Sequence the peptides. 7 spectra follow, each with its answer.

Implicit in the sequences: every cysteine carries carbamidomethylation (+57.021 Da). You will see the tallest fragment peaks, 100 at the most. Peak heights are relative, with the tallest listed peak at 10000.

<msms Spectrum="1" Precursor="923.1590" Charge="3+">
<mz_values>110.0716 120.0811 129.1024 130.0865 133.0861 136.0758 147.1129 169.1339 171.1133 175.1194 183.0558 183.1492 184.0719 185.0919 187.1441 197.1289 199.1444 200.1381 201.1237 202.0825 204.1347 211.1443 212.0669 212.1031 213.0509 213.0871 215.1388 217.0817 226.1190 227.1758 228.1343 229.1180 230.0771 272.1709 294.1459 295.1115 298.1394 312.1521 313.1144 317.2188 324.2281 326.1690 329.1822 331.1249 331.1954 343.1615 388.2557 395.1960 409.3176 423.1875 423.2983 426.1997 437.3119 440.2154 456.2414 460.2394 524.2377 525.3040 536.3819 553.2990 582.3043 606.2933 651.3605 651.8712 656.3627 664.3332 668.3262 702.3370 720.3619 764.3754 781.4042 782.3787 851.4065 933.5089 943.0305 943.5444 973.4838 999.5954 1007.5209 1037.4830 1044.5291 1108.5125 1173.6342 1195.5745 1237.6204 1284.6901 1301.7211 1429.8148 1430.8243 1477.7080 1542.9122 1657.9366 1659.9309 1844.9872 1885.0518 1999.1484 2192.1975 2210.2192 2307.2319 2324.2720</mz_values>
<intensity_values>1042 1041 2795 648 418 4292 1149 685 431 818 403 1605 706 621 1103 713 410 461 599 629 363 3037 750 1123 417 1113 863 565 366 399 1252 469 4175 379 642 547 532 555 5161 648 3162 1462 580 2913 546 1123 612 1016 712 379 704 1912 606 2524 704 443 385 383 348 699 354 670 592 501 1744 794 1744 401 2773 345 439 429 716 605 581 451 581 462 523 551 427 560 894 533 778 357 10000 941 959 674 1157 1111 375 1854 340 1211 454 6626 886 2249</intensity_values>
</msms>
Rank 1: NDTINPDINIDLKPTAVLRPYQEK - near certain, 99%
Modified residues: none
Monoisotopic mass: 2766.4552 Da
Measured neutral mass: 2766.455 Da
Residues the ladder does not order: N1-D2, P6-I8, N9-I10, P14-V17, L18-R19, P20-E23
Marked peaks: 147.1129 y1+ | 664.3332 y5+ | 933.5089 y7+ | 1301.7211 y11+ | 651.3605 y11++ | 1429.8148 y12+ | 1542.9122 y13+ | 1657.9366 y14+ | 1885.0518 y16+ | 943.0305 y16++ | 2210.2192 y19+ | 2324.2720 y20+ | 230.0771 b2+ | 331.1249 b3+ | 129.1024 y1-H2O+ | 130.0865 y1-NH3+ | 1284.6901 y11-NH3+ | 2192.1975 y19-H2O+ | 2307.2319 y20-NH3+ | 212.0669 b2-H2O+ | 213.0509 b2-NH3+ | 313.1144 b3-H2O+ | 426.1997 b4-H2O+ | 1173.6342 b21-H2O++ | 202.0825 a2+ | 171.1133 int AV | 185.0919 int PD-CO | 187.1441 int TI-CO | 197.1289 int TI-H2O | 200.1381 int IN-CO | 201.1237 int DI-CO | 212.1031 int NP | 213.0871 int PD | 215.1388 int TI | 217.0817 int DT | 228.1343 int IN | 229.1180 int DI | 326.1690 int PDI | 329.1822 int TIN | 343.1615 int DIN | 440.2154 int INPD | 553.2990 int PDINI | 668.3262 int PDINID | 136.0758 immonium Y | 1430.8243 y12+ iso1

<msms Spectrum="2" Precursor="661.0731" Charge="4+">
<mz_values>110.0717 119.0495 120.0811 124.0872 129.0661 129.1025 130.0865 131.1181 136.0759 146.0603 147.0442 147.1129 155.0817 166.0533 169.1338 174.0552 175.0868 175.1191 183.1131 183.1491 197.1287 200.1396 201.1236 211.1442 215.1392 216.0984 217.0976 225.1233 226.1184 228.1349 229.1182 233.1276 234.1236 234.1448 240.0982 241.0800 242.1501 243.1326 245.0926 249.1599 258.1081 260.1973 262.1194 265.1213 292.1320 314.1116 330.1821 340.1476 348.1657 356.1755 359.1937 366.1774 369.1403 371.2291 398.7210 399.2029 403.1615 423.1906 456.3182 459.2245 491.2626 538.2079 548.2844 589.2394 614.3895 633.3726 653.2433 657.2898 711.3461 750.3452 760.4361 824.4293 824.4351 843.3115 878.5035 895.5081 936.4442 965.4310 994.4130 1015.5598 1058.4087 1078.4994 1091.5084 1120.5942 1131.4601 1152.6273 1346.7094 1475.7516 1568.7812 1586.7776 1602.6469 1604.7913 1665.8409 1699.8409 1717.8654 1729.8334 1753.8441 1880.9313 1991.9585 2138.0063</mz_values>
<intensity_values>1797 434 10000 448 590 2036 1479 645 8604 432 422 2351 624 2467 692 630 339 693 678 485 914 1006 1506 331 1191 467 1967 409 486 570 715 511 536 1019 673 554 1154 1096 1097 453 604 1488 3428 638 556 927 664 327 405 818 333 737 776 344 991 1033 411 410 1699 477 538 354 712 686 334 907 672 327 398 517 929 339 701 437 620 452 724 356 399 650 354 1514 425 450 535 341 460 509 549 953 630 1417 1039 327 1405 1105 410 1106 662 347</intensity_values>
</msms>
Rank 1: FNLEEQYIEEGHHHTYSAPVIK - near certain, 99%
Modified residues: none
Monoisotopic mass: 2640.2609 Da
Species: Spodoptera frugiperda
Measured neutral mass: 2640.263 Da
Residues the ladder does not order: F1-N2, L3-E4, E5-Q6, G11-H12, T15-Y16, S17-A18, P19-V20
Marked peaks: 147.1129 y1+ | 260.1973 y2+ | 456.3182 y4+ | 614.3895 y6+ | 878.5035 y8+ | 1015.5598 y9+ | 1152.6273 y10+ | 1346.7094 y12+ | 1475.7516 y13+ | 1604.7913 y14+ | 1717.8654 y15+ | 1880.9313 y16+ | 2138.0063 y18+ | 262.1194 b2+ | 129.1025 y1-H2O+ | 130.0865 y1-NH3+ | 760.4361 y7-NH3+ | 1586.7776 y14-H2O+ | 1699.8409 y15-H2O+ | 1991.9585 y17-NH3+ | 245.0926 b2-NH3+ | 234.1236 a2+ | 169.1338 int PV-CO | 197.1287 int PV | 200.1396 int NL-CO | 215.1392 int LE-CO | 225.1233 int LE-H2O | 228.1349 int NL | 240.0982 int EQ-H2O | 243.1326 int LE | 258.1081 int EQ | 265.1213 int TY | 292.1320 int QY | 423.1906 int TYSA | 110.0717 immonium H | 120.0811 immonium F | 136.0759 immonium Y

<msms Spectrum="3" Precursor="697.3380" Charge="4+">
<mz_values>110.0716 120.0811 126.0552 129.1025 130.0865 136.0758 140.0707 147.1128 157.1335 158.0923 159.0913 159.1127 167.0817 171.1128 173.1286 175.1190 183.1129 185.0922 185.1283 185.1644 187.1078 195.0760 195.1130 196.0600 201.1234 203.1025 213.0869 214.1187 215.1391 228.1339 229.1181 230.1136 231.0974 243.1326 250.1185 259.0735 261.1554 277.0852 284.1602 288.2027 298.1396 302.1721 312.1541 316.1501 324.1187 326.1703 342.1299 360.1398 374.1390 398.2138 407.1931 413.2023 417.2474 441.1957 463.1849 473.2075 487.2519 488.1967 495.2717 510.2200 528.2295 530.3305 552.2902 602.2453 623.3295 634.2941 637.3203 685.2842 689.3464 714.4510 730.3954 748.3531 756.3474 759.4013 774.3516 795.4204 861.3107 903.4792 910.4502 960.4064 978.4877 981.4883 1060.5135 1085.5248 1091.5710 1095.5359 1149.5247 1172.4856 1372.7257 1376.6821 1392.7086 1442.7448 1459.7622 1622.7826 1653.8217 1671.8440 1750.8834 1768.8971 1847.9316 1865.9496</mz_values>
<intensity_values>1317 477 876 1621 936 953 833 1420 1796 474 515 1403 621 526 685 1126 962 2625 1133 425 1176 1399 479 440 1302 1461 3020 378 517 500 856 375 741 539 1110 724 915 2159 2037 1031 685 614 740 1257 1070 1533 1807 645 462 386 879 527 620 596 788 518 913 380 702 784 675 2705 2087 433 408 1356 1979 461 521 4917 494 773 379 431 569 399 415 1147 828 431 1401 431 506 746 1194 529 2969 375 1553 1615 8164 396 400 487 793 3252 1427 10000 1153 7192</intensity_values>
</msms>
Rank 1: ETEVSVEM[Oxidation]PPPDSPTGTITLHGPHNK - near certain, 99%
Modified residues: oxidation on M8
Monoisotopic mass: 2785.3229 Da
Measured neutral mass: 2785.323 Da
Residues the ladder does not order: E1-T2, V4-E7, P11-D12, P14-I18, T19-L20
Marked peaks: 147.1128 y1+ | 261.1554 y2+ | 398.2138 y3+ | 495.2717 y4+ | 552.2902 y5+ | 689.3464 y6+ | 903.4792 y8+ | 1372.7257 y13+ | 1459.7622 y14+ | 1671.8440 y16+ | 1768.8971 y17+ | 1865.9496 y18+ | 231.0974 b2+ | 360.1398 b3+ | 774.3516 b7+ | 129.1025 y1-H2O+ | 130.0865 y1-NH3+ | 1442.7448 y14-NH3+ | 1653.8217 y16-H2O+ | 1750.8834 y17-H2O+ | 1847.9316 y18-H2O+ | 213.0869 b2-H2O+ | 342.1299 b3-H2O+ | 441.1957 b4-H2O+ | 528.2295 b5-H2O+ | 756.3474 b7-H2O+ | 203.1025 a2+ | 298.1396 int EVS-H2O | 316.1501 int EVS | 374.1390 int EM[Oxidation]P | 407.1931 int PPPD | 463.1849 int SVEM[Oxidation] | 473.2075 int VEM[Oxidation]P | 110.0716 immonium H

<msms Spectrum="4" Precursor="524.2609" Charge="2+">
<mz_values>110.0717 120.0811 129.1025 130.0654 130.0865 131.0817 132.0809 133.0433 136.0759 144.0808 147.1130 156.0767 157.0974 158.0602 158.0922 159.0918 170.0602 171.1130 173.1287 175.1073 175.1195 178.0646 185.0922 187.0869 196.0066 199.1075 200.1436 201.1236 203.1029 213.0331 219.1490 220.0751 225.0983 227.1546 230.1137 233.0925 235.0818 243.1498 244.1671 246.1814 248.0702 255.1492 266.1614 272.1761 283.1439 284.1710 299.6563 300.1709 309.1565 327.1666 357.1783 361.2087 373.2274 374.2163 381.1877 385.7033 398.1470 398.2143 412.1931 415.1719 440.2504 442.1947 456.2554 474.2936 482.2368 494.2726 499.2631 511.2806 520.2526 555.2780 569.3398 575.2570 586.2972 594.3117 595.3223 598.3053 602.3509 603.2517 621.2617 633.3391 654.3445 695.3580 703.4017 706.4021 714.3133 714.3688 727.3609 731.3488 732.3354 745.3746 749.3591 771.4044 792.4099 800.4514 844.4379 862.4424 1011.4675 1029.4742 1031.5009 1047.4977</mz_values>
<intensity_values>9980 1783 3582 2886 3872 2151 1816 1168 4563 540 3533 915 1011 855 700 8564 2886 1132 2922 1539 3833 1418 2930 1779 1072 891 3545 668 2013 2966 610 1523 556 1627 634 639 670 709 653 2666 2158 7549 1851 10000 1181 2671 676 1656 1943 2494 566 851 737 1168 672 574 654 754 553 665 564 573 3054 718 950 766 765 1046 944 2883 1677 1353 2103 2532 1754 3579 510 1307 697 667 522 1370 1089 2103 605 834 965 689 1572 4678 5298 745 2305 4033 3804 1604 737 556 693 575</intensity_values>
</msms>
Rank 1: SCPTQIDVK - very likely, 90%
Modified residues: only the fixed ones
Monoisotopic mass: 1046.5066 Da
Measured neutral mass: 1046.507 Da
Residues the ladder does not order: S1-C2
Marked peaks: 147.1130 y1+ | 246.1814 y2+ | 361.2087 y3+ | 474.2936 y4+ | 602.3509 y5+ | 703.4017 y6+ | 800.4514 y7+ | 248.0702 b2+ | 129.1025 y1-H2O+ | 130.0865 y1-NH3+ | 220.0751 a2+ | 133.0433 immonium C(cam)

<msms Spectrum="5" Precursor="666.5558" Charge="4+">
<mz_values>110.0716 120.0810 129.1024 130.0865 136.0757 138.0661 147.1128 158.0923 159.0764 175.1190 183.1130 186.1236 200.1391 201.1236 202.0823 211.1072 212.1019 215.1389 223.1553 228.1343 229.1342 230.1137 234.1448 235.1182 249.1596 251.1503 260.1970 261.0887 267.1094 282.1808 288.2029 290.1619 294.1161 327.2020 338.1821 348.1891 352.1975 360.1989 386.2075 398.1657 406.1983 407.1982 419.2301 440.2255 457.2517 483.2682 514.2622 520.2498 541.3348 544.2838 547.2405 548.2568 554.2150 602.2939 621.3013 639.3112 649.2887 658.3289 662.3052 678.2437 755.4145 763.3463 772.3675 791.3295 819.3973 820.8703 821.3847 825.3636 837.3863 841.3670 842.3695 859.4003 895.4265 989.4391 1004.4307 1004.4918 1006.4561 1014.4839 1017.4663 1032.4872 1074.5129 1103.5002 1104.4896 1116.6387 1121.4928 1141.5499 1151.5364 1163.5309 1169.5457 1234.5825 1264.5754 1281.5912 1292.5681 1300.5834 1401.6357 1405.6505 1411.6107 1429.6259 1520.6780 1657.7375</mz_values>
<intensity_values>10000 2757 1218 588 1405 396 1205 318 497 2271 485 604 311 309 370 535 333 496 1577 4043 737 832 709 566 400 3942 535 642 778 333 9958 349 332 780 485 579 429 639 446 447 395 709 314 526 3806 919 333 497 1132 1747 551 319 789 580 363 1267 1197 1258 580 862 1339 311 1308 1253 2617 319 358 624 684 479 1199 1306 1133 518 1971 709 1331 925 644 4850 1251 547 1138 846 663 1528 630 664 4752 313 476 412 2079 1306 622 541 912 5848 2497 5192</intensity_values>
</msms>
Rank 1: HPVRPNTDDHMEIDFSNNSPANR - near certain, 99%
Modified residues: none
Monoisotopic mass: 2662.1943 Da
Measured neutral mass: 2662.194 Da
Residues the ladder does not order: H1-P2, V3-D9, A21-N22
Marked peaks: 175.1190 y1+ | 360.1989 y3+ | 457.2517 y4+ | 544.2838 y5+ | 658.3289 y6+ | 772.3675 y7+ | 859.4003 y8+ | 1121.4928 y10+ | 1234.5825 y11+ | 235.1182 b2+ | 1032.4872 b9+ | 1169.5457 b10+ | 1300.5834 b11+ | 1429.6259 b12+ | 1657.7375 b14+ | 158.0923 y1-NH3+ | 440.2255 y4-NH3+ | 842.3695 y8-NH3+ | 989.4391 y9-NH3+ | 1014.4839 b9-H2O+ | 1151.5364 b10-H2O+ | 1411.6107 b12-H2O+ | 763.3463 b13-NH3++ | 1004.4918 a9+ | 1141.5499 a10+ | 1401.6357 a12+ | 662.3052 precursor-NH3++++ | 202.0823 int SN | 212.1019 int PN | 261.0887 int ME | 110.0716 immonium H | 120.0810 immonium F

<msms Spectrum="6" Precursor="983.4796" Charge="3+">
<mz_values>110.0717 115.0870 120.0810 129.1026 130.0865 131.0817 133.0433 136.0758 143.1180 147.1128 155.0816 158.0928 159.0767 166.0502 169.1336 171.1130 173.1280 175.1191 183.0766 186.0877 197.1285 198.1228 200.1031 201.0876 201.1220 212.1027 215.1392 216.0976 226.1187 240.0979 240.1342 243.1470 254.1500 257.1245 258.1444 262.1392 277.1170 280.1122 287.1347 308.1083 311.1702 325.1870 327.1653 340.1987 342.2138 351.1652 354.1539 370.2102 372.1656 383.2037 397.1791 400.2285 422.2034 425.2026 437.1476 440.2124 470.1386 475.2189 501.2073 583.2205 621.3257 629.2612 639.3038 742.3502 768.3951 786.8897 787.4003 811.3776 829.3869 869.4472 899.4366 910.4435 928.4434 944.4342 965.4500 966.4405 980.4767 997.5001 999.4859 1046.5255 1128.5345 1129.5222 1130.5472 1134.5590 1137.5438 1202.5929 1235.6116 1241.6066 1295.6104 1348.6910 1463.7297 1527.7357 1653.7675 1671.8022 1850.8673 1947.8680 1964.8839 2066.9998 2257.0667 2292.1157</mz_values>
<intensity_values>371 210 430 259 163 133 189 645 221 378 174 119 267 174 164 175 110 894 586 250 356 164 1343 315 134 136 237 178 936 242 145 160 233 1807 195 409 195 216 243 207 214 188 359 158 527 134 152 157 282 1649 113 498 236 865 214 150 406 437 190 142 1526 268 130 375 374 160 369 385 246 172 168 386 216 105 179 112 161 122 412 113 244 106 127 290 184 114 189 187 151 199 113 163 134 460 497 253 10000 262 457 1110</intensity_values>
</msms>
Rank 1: AQGISAEPQTSSSLQDLTHQTFPVYDK - near certain, 99%
Modified residues: none
Monoisotopic mass: 2947.4199 Da
Species: Spodoptera frugiperda
Measured neutral mass: 2947.417 Da
Residues the ladder does not order: A1-Q2, S5-E7, P8-Q9, T10-Q15, P23-V24
Marked peaks: 147.1128 y1+ | 262.1392 y2+ | 425.2026 y3+ | 621.3257 y5+ | 311.1702 y5++ | 768.3951 y6+ | 869.4472 y7+ | 997.5001 y8+ | 1134.5590 y9+ | 1235.6116 y10+ | 1348.6910 y11+ | 1463.7297 y12+ | 2066.9998 y18+ | 2292.1157 y20+ | 200.1031 b2+ | 257.1245 b3+ | 370.2102 b4+ | 129.1026 y1-H2O+ | 130.0865 y1-NH3+ | 980.4767 y8-NH3+ | 1137.5438 y20-H2O++ | 183.0766 b2-NH3+ | 240.0979 b3-NH3+ | 440.2124 b5-NH3+ | 639.3038 b7-H2O+ | 966.4405 b10-NH3+ | 342.2138 a4+ | 240.1342 int GIS-H2O | 258.1444 int GIS | 327.1653 int PQT | 475.2189 int PVYD | 110.0717 immonium H | 120.0810 immonium F | 136.0758 immonium Y

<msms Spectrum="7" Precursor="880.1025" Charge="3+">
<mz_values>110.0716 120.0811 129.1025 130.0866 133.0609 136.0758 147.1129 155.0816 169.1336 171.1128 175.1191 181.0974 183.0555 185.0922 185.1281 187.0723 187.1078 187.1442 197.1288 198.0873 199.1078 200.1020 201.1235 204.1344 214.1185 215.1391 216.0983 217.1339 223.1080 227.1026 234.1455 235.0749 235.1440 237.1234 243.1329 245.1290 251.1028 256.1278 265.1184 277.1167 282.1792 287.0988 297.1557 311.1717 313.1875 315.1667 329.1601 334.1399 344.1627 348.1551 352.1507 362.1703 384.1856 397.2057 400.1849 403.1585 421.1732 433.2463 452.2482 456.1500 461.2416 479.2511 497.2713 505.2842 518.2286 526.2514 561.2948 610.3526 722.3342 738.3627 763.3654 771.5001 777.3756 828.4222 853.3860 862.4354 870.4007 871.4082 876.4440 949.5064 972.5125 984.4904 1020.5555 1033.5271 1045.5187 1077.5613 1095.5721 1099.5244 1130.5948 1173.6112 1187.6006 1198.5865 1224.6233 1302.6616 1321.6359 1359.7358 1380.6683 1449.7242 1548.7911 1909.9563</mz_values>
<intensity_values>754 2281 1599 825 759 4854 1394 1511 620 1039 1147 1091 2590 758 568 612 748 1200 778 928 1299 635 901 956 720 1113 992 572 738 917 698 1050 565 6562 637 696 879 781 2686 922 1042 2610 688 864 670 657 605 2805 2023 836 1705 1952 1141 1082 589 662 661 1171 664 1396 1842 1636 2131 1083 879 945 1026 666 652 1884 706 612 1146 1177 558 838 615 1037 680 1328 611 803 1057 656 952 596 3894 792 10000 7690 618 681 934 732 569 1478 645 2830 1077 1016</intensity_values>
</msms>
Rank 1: TYSYTLPTYVFEPSLVTDEERK - near certain, 99%
Modified residues: none
Monoisotopic mass: 2637.2850 Da
Measured neutral mass: 2637.286 Da
Residues the ladder does not order: T1-Y2, Y4-L6, P7-Y9, P13-L15, T17-D18, E19-R21
Marked peaks: 147.1129 y1+ | 561.2948 y4+ | 777.3756 y6+ | 876.4440 y7+ | 1173.6112 y10+ | 1302.6616 y11+ | 1449.7242 y12+ | 1548.7911 y13+ | 1909.9563 y16+ | 1187.6006 y20++ | 265.1184 b2+ | 352.1507 b3+ | 129.1025 y1-H2O+ | 130.0866 y1-NH3+ | 334.1399 b3-H2O+ | 237.1234 a2+ | 344.1627 int PTY-H2O | 362.1703 int PTY | 461.2416 int PTYV | 120.0811 immonium F | 136.0758 immonium Y

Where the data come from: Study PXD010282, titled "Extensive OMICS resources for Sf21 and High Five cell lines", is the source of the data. Organisms in this study: Spodoptera frugiperda and Trichoplusia ni. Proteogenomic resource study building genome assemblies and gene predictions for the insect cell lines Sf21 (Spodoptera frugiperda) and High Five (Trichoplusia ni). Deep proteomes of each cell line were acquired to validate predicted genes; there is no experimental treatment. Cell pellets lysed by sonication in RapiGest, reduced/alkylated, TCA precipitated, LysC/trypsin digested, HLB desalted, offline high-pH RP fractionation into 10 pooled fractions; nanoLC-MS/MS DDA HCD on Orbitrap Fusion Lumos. Protein cleavage by trypsin. The peak lists were processed by MaxQuant, which moves fragments of known charge to their 1+ m/z.